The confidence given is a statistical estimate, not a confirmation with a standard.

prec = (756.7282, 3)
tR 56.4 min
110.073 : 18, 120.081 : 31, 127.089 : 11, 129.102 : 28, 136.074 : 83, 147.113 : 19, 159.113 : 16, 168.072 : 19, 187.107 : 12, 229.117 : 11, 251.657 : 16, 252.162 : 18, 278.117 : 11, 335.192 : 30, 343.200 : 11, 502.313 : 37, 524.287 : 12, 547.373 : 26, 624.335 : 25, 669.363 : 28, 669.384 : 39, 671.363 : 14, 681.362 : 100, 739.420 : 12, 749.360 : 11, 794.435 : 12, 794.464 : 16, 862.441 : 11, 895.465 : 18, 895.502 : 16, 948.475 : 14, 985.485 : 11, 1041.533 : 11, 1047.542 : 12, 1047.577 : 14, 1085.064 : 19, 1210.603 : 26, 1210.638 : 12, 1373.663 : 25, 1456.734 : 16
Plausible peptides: {"VSLDLTRFDYYTIGTYNVK": "confident, 99%"}
Mods: none; Precursor mass error: +6.8 ppm; Matched intensity: 56%; Bonds covered: 9 of 18; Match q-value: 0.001; Order not shown by the fragments: L3-D9, T15-V18
Peaks accounted for:
110.073 : 18 ?, 120.081 : 31 immonium F, 127.089 : 11 ?, 129.102 : 28 y(1)-H2O, 136.074 : 83 immonium Y, 147.113 : 19 y(1), 159.113 : 16 a(2), 168.072 : 19 ?, 187.107 : 12 b(2), 229.117 : 11 int LD, 251.657 : 16 ?, 252.162 : 18 ?, 278.117 : 11 ?, 335.192 : 30 ?, 343.200 : 11 y(3)-NH3, 502.313 : 37 ?, 524.287 : 12 b(9)++, 547.373 : 26 ?, 624.335 : 25 y(5), 669.363 : 28 ?, 669.384 : 39 ?, 671.363 : 14 ?, 681.362 : 100 y(6), 739.420 : 12 ?, 749.360 : 11 ?, 794.435 : 12 y(7), 794.464 : 16 ?, 862.441 : 11 ?, 895.465 : 18 ?, 895.502 : 16 y(8), 948.475 : 14 ?, 985.485 : 11 ?, 1041.533 : 11 y(17)++, 1047.542 : 12 b(9), 1047.577 : 14 ?, 1085.064 : 19 y(18)++, 1210.603 : 26 b(10), 1210.638 : 12 ?, 1373.663 : 25 b(11), 1456.734 : 16 b(12)-H2O

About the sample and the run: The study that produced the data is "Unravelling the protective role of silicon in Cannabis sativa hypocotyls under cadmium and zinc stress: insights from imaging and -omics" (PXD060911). The sample material stems from Cannabis sativa. The sample: material: hypocotyl; treatment: cadmium + silicon. Peptides were produced with trypsin as the protease. Instrument used: TripleTOF 6600. Fragmentation used: CID.